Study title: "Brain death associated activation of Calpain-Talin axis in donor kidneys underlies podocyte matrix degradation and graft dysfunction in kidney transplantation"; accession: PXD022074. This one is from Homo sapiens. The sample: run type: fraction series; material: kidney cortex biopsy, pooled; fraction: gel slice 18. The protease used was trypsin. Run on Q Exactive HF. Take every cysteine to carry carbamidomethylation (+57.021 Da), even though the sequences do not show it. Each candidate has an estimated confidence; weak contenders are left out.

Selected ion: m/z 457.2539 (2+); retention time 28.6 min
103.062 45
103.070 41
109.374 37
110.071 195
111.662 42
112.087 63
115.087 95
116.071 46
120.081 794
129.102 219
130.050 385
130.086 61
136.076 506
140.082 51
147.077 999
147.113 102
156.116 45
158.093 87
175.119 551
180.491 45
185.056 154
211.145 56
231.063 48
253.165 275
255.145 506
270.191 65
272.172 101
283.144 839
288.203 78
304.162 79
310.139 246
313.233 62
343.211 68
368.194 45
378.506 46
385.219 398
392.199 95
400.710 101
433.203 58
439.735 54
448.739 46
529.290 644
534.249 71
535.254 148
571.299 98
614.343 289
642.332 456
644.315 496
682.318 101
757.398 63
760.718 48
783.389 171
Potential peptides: {"LRDWAPR": "99%"}
Molecular formula: C41H64N14O10
Monoisotopic mass: 912.4930 Da
Precursor mass error: +0.3 ppm
Matched intensity: 44%
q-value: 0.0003
Taxon: Homo sapiens
Fragment annotation: {"112.087": "Imm-R-17", "158.093": "y1-17", "175.119": "y1", "253.165": "b2-17", "255.145": "y2-17", "270.191": "b2", "272.172": "y2", "343.211": "y3", "368.194": "b3-17", "385.219": "b3", "392.199": "y6-17^2", "400.710": "y6^2", "448.739": "precursor-17^2", "529.290": "y4", "571.299": "b4", "614.343": "a5", "642.332": "b5", "644.315": "y5", "783.389": "y6-17"}